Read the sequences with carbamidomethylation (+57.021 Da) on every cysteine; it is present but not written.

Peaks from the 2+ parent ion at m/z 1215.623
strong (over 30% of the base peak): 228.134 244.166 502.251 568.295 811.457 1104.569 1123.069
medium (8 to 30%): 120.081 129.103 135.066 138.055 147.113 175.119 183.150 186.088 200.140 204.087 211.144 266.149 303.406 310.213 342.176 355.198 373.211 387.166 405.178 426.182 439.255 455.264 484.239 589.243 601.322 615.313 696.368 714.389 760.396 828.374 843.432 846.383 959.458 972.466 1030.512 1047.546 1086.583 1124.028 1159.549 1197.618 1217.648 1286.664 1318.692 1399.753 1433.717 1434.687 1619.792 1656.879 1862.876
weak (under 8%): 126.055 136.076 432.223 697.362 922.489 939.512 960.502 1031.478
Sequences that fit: {"NLNLLENWDTLGSTVSQLQER": 0.99}
Modifications: none; Chemical formula: C104H168N30O37; Theoretical neutral mass: 2429.2187 Da; Matched intensity: 20%; Bonds covered: 14 of 20; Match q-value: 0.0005; Source protein: Apolipoprotein A-I (Apoa1, Q00623); Residues: 66-86; Neutral mass: 2429.231 Da; Termini: one end was not made by the enzyme
Assigned peaks: 175.119 = y1 +R, 432.223 = y3 +QE, 760.396 = y6 +SQL, 960.502 = y8 +TV, 1047.546 = y9 +S, 1104.569 = y10 +G, 1217.648 = y11 +L, 1318.692 = y12 +T, 1433.717 = y13 +D, 1619.792 = y14 +W, 1862.876 = y16 +EN, 228.134 = b2 +NL, 342.176 = b3 +N, 455.264 = b4 +L, 1030.512 = y9-NH3, 200.140 = a2

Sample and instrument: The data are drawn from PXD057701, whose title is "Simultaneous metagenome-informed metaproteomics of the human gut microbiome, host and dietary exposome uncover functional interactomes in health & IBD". Organisms in this study: Homo sapiens and Mus musculus. Proteins were cut into peptides with trypsin. For these spectra the fragmentation method was HCD.